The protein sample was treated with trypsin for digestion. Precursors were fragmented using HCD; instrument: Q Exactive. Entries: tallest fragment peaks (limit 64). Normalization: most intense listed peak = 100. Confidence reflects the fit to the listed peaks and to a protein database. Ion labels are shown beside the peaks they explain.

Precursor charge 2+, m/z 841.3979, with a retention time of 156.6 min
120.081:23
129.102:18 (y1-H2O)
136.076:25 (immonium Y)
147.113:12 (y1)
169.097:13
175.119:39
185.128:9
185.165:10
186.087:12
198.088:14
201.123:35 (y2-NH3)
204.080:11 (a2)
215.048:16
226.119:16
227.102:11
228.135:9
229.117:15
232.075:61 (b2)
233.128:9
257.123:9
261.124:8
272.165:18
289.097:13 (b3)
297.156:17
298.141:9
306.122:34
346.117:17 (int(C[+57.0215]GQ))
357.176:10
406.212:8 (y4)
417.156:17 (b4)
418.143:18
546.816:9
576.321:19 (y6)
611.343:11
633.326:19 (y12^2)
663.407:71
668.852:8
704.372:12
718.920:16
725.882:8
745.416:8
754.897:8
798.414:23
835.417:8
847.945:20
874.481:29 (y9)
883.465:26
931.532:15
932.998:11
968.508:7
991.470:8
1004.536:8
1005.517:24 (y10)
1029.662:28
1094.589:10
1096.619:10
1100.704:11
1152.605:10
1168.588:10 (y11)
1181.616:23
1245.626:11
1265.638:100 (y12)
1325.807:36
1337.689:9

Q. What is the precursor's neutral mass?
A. 1680.781 Da; that is (m/z − 1.00728) times 2.

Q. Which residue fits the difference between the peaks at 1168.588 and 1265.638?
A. The gap amounts to 97.050; the matching residue is proline (P) at residue mass 97.053.

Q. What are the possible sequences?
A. AC[+57.0215]GQPYMGQIGLMGAK (99%)